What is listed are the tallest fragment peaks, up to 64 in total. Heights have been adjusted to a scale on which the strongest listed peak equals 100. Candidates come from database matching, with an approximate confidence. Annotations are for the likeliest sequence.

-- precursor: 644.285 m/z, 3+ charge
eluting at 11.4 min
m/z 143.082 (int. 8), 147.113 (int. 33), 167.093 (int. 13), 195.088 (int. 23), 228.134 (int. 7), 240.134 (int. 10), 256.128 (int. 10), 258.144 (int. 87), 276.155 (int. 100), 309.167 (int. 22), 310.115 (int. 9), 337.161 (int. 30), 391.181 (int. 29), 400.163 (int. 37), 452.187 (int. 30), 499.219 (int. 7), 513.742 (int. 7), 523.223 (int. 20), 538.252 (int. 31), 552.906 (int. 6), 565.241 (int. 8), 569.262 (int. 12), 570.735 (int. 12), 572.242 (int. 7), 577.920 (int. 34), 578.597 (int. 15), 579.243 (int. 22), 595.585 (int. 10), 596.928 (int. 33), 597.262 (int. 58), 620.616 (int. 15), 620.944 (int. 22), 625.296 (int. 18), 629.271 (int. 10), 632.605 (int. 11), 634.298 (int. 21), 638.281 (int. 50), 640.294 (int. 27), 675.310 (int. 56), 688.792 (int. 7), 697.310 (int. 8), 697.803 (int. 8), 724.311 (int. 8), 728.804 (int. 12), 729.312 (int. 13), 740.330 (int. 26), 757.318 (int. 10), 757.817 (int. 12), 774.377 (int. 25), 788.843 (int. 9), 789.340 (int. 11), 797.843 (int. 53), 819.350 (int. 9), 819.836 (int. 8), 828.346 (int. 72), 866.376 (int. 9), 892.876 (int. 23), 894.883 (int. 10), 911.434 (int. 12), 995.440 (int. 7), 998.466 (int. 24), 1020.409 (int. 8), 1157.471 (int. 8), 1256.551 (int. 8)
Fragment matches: {"y1": 147.11, "y2": 276.16, "y3": 391.18, "y4": 538.25, "y5": 675.31, "y6": 774.38, "y7": 911.43, "y8": 998.47, "y11^2+": 640.29, "y13^2+": 740.33, "y14^2+": 797.84, "y15^2+": 866.38, "y15^3+": 577.92, "y16^2+": 894.88, "y16^3+": 596.93, "b2": 143.08, "b4": 337.16, "b5": 452.19, "b6": 523.22, "b11": 1020.41, "b12": 1157.47, "b12^2+": 579.24, "b13": 1256.55, "b14^2+": 697.31, "b16^2+": 828.35, "b17^2+": 892.88, "y2-18": 258.14, "y14-18^2+": 788.84, "y14-17^2+": 789.34, "b16-18^2+": 819.35, "a4": 309.17, "precursor-18^3+": 638.28, "int GH-28": 167.09, "int GH": 195.09, "int GHD": 310.12, "int HFD": 400.16, "y16^3+ iso1": 597.26}
Top candidate: AAGHDAEGSHSHVHFDEK
Conf.: 0.99
Molecular formula: C81H115N27O29; Calculated monoisotopic mass: 1929.8354 Da; Intensity explained: 79%; Bonds covered: 14 of 17

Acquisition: This sample is of Homo sapiens origin. The sample: material: peripheral blood mononuclear cell nuclear extract; treatment: none (nuclear proteome); extract: nuclear extract, FASP digest; method: label-free, SAX fractionation; fraction: SAX pH 6. Fragmented by HCD.